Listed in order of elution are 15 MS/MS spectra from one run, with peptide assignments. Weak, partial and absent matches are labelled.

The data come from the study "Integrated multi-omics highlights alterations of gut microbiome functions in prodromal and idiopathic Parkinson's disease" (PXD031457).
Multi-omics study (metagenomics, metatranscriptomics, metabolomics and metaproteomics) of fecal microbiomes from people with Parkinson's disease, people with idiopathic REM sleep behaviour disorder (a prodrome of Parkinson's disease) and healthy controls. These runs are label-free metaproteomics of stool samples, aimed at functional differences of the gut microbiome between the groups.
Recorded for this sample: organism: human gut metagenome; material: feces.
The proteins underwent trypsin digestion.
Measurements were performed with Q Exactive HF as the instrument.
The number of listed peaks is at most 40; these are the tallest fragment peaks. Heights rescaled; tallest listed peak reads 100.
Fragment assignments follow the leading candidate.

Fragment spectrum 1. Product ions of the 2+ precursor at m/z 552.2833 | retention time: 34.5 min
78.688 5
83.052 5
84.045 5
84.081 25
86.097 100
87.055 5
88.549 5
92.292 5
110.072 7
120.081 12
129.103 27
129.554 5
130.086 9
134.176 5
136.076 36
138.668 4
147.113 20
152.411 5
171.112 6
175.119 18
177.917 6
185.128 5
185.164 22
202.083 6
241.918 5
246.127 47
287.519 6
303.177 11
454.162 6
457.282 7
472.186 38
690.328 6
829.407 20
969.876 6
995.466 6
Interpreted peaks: nothing assigned
Top candidate: unknown

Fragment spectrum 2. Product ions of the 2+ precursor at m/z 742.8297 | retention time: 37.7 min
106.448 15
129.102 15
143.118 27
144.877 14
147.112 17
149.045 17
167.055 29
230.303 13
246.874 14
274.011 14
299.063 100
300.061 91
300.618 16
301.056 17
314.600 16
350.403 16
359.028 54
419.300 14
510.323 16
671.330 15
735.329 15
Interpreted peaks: nothing assigned
Top candidate: no reliable match

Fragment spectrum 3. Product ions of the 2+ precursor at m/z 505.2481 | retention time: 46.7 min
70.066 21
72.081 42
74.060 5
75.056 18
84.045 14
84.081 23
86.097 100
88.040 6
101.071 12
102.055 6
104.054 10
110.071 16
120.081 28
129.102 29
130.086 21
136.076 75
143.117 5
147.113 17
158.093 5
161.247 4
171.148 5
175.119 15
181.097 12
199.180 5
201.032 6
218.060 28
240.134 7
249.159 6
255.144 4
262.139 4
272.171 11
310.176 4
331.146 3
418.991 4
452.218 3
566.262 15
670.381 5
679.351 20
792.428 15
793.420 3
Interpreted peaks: [(175.119, "y1+ +R"), (452.218, "y3+ +YN"), (566.262, "y4+ +N"), (679.351, "y5+ +I"), (792.428, "y6+ +L"), (218.060, "b2+ +GC[Carbamidomethyl]"), (331.146, "b3+ +L"), (158.093, "y1-NH3+"), (86.097, "imm(L/I)"), (136.076, "imm(Y)")]
Top candidate: GC[Carbamidomethyl]LINYNR, probability 0.85

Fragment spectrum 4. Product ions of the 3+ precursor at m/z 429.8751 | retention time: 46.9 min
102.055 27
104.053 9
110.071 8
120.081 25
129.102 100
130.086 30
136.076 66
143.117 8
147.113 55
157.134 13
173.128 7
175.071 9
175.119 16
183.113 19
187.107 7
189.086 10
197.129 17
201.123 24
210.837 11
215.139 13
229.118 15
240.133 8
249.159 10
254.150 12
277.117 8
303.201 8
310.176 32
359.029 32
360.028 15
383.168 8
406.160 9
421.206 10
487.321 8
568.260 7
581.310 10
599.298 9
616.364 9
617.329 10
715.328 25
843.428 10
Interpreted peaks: [(147.113, "y1+ +K"), (310.176, "y2+ +Y"), (568.260, "y4+ +EE"), (715.328, "y5+ +F"), (843.428, "y6+ +K"), (229.118, "b2+ +LD"), (129.102, "y1-H2O+"), (130.086, "y1-NH3+"), (421.206, "y3-H2O+"), (201.123, "a2+"), (277.117, "internal-FE"), (406.160, "internal-FEE"), (102.055, "imm(E)"), (120.081, "imm(F)"), (136.076, "imm(Y)")]
Top candidate: LDSEKFEEYK, probability 0.98

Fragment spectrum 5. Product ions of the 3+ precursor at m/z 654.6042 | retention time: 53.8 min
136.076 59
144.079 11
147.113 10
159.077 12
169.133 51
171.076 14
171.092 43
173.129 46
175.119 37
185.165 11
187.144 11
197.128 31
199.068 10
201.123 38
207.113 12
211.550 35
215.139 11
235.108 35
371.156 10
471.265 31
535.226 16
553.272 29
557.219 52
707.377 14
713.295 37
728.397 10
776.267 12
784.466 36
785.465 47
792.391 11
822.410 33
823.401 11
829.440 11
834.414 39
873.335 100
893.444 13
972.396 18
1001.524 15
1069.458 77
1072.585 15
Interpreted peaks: [(175.119, "y1+ +R"), (553.272, "y5+"), (713.295, "y6+ +C[Carbamidomethyl]"), (873.335, "y7+ +C[Carbamidomethyl]"), (972.396, "y8+ +V"), (1069.458, "y9+ +P"), (535.226, "y9++"), (776.267, "b7-H2O+"), (136.076, "imm(Y)")]
Top candidate: ATC[Carbamidomethyl]EC[Carbamidomethyl]TAVPVC[Carbamidomethyl]C[Carbamidomethyl]GSAYR, probability 0.90

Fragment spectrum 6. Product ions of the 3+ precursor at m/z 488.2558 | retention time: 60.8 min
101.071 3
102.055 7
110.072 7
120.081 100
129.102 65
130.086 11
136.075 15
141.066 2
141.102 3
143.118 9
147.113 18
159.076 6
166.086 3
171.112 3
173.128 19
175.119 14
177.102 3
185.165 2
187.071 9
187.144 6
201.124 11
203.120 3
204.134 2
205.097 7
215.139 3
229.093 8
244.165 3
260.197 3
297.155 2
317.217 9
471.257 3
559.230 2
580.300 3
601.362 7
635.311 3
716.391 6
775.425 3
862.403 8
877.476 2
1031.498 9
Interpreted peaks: [(147.113, "y1+ +K"), (260.197, "y2+ +L"), (187.144, "y3++ +L"), (244.165, "y4++ +N"), (601.362, "y5+ +N"), (716.391, "y6+ +D"), (862.403, "b8+"), (129.102, "y1-H2O+"), (130.086, "y1-NH3+"), (159.076, "internal-AD-CO"), (187.071, "internal-AD"), (229.093, "internal-NN"), (120.081, "imm(F)")]
Top candidate: DGDFKIADNNLLK, probability 0.90

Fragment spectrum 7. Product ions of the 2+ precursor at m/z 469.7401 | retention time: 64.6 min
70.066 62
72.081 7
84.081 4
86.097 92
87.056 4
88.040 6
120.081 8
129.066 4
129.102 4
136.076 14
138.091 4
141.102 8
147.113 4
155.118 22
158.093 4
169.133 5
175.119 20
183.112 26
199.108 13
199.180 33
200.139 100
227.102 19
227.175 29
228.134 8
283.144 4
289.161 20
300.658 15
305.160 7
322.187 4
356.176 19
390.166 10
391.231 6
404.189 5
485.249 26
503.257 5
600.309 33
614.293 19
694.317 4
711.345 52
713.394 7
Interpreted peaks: [(175.119, "y1+ +R"), (322.187, "y2+ +F"), (485.249, "y3+ +Y"), (614.293, "y4+ +E"), (711.345, "y5+ +P"), (356.176, "y5++"), (228.134, "b2+ +NL"), (158.093, "y1-NH3+"), (305.160, "y2-NH3+"), (694.317, "y5-NH3+"), (87.056, "a1+"), (200.139, "a2+"), (199.108, "internal-PE-CO"), (227.102, "internal-PE"), (390.166, "internal-PEY"), (70.066, "imm(P)"), (86.097, "imm(L/I)"), (120.081, "imm(F)"), (136.076, "imm(Y)")]
Top candidate: NLPEYFR, probability 0.85

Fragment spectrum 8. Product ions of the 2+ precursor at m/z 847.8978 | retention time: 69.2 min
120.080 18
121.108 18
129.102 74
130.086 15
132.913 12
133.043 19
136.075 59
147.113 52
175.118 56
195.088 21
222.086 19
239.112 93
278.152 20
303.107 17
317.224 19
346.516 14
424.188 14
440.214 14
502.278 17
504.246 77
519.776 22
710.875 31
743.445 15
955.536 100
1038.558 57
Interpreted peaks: nothing assigned
Top candidate: unknown

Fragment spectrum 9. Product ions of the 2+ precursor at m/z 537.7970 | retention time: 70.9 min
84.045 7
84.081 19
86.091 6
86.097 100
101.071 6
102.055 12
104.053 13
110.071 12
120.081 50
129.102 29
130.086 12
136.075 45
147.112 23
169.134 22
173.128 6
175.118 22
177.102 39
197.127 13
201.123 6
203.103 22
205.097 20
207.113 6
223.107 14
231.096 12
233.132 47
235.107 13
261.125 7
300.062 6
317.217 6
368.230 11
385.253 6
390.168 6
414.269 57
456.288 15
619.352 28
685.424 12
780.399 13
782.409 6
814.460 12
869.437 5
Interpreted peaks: [(147.112, "y1+ +K"), (317.217, "y3+ +GL"), (414.269, "y4+ +P"), (685.424, "y7+ +ASL"), (814.460, "y8+ +E"), (261.125, "b2+ +M[Oxidation]L"), (390.168, "b3+ +E"), (129.102, "y1-H2O+"), (130.086, "y1-NH3+"), (197.127, "b2-CH4SO+"), (233.132, "a2+"), (84.045, "imm(E-H2O)"), (84.081, "imm(K-NH3)"), (86.097, "imm(L/I)"), (102.055, "imm(E)"), (104.053, "imm(M)")]
Top candidate: M[Oxidation]LEASLPGLK, probability 0.80

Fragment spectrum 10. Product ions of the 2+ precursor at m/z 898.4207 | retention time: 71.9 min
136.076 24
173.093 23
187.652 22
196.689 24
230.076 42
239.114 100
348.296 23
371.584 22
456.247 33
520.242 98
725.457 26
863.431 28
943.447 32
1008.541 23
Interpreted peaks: [(520.242, "y4+"), (239.114, "b2+ +TH"), (456.247, "y4-CH4SO+"), (136.076, "imm(Y)")]
Top candidate: THNQGVFDIYTPEM[Oxidation]K, probability 0.60

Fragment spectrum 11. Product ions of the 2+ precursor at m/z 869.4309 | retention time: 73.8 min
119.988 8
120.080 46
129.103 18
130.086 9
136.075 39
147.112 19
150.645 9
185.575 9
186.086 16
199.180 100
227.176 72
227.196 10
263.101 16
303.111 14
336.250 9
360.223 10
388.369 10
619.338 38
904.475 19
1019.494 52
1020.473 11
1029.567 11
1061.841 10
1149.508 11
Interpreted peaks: nothing assigned
Top candidate: unknown

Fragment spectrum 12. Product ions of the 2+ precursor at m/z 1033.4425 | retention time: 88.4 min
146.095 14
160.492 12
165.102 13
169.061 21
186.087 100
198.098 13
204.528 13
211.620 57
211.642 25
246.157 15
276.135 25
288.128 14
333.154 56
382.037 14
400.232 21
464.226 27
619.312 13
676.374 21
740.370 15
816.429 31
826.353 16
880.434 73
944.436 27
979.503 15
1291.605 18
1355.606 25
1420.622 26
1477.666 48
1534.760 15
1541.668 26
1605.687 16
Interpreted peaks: [(246.157, "y2+ +AR"), (464.226, "y4+ +AM[Oxidation]"), (740.370, "y6+ +YL"), (944.436, "y8+ +GM[Oxidation]"), (1605.687, "y14+"), (186.087, "b2+ +AN"), (333.154, "b3+ +F"), (400.232, "y4-CH4SO+"), (676.374, "y6-CH4SO+"), (880.434, "y8-CH4SO+"), (979.503, "y9-CH4SO+"), (1355.606, "y12-CH4SO+"), (1541.668, "y14-CH4SO+"), (169.061, "b2-NH3+")]
Top candidate: ANFQGEC[Carbamidomethyl]SEVGM[Oxidation]YLAM[Oxidation]AR, probability 0.90

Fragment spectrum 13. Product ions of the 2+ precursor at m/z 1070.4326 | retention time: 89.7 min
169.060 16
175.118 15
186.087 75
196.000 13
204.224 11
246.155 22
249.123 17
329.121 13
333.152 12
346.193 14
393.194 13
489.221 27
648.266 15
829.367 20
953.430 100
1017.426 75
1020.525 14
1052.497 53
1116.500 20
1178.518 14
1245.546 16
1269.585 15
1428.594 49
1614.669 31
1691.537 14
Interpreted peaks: [(175.118, "y1+ +R"), (246.155, "y2+ +A"), (393.194, "y3+ +M[Oxidation]"), (829.367, "y6+ +YLC[Carbamidomethyl]"), (1017.426, "y8+ +GM"), (1116.500, "y9+ +V"), (1245.546, "y10+ +E"), (186.087, "b2+ +AN"), (333.152, "b3+ +F"), (648.266, "b6+ +EGE"), (489.221, "y4-CH4SO+"), (953.430, "y8-CH4SO+"), (1052.497, "y9-CH4SO+"), (1428.594, "y12-CH4SO+"), (1614.669, "y14-CH4SO+"), (169.060, "b2-NH3+")]
Top candidate: ANFEGEC[Carbamidomethyl]SEVGMYLC[Carbamidomethyl]M[Oxidation]AR, probability 0.95

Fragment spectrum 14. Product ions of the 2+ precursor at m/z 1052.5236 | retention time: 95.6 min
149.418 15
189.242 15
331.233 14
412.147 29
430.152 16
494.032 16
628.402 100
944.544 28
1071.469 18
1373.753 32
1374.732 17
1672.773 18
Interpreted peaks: [(331.233, "y3+ +IAK"), (628.402, "y6+ +PSL"), (944.544, "y9+ +TTN"), (1373.753, "y13+"), (430.152, "b4+"), (412.147, "b4-H2O+")]
Top candidate: EANDMGIIC[Carbamidomethyl]GVTTNPSLIAK, probability 0.90

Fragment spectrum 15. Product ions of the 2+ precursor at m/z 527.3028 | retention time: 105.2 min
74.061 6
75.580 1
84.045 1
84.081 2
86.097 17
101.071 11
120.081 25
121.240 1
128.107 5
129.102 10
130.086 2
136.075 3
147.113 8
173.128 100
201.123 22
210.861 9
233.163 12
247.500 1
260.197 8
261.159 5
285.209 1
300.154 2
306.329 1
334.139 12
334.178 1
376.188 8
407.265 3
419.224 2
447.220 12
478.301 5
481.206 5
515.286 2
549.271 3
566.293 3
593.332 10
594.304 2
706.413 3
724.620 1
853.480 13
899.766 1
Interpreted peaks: nothing assigned
Top candidate: unknown